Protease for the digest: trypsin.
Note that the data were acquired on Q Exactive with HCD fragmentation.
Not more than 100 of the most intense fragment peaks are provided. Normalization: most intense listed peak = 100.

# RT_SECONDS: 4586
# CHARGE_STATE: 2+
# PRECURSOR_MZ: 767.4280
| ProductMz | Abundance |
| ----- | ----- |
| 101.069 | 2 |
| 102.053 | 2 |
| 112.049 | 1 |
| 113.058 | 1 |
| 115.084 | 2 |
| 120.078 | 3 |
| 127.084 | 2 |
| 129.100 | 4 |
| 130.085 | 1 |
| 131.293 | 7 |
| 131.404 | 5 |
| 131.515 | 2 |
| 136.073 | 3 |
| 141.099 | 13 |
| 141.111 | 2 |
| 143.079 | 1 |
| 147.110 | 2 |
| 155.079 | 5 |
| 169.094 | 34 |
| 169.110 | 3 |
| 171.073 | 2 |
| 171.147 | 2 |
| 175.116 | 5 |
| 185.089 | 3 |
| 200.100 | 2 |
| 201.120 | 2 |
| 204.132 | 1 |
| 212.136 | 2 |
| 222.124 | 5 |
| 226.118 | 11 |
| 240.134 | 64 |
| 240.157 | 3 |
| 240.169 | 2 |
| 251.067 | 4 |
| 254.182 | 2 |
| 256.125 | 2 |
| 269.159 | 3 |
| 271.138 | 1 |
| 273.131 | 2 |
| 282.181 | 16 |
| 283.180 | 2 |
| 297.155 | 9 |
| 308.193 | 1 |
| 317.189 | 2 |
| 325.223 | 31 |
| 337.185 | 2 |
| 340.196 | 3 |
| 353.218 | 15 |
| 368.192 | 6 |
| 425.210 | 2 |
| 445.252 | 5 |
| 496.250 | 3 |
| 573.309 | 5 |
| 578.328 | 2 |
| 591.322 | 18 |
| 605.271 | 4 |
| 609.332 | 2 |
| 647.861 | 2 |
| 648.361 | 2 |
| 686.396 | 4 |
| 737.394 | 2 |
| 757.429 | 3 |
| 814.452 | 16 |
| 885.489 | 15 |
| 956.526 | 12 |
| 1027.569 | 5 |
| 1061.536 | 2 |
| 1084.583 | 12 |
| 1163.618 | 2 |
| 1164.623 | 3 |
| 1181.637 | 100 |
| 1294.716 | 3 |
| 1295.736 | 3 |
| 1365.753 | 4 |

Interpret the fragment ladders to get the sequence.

Precursor: m/z 767.4280; charge: 2+; neutral mass: 1532.841 Da.

The y ladder begins at 19.018 (water plus a proton) and is read from the C-terminus:
y1 175.116: +156.098 = R
y3 317.189: +142.073 = a gap consistent with A + A
y? 445.252: +128.063 = a gap that fits Q, or A + G (order open)
y? 573.309: +128.057 = Q
y? 686.396: +113.087 = L/I
y? 757.429: +71.033 = A
y? 814.452: +57.023 = G
y? 885.489: +71.037 = A
y? 956.526: +71.037 = A
y? 1027.569: +71.043 = A
y? 1084.583: +57.014 = G
y? 1181.637: +97.054 = P
y? 1294.716: +113.079 = L/I
y? 1365.753: +71.037 = A
Remaining mass between the last y ion and MH+: 168.10 = a gap that fits A + P (order open)

b series (read from the N-terminus; start 1.007, a proton):
b2 169.094: +168.087 = a gap that fits A + P (order open)
b3 240.134: +71.040 = A
b4 353.218: +113.084 = L/I
b? 578.328: +225.110 = a gap that fits P + Q (order open)

Reading, N- to C-terminus: [gap 168.087]ALPGAAAGALQ[gap 128.063][gap 142.073]R (unresolved stretches are given as masses). Leu and Ile weigh the same, so both are written L.

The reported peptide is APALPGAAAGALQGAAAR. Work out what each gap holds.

168.087 = AP (calculated 168.090)
128.063 = GA (calculated 128.059)
142.073 = AA (calculated 142.074)
Peptide mass: 1532.842 Da (calculated).

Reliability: confident
Interpreted peaks: y14+ at 1181.637, b3+ at 240.134, b2+ at 169.094, a4+ at 325.223, y14++ at 591.322, int PAL at 282.181, y9+ at 814.452, b4+ at 353.218, y10+ at 885.489, y11+ at 956.526, y13+ at 1084.583, int PGA at 226.118, int PGAA at 297.155, int PGAAA at 368.192, b3-H2O+ at 222.124, y12+ at 1027.569, y6+ at 573.309, y5+ at 445.252, y1+ at 175.116, y7+ at 686.396, y16+ at 1365.753, y8+ at 757.429, y15+ at 1294.716, y15++ isotope at 648.361, y15++ at 647.861, a3+ at 212.136, b7+ at 578.328, y3+ at 317.189, imm Q at 101.069, int GAAA at 271.138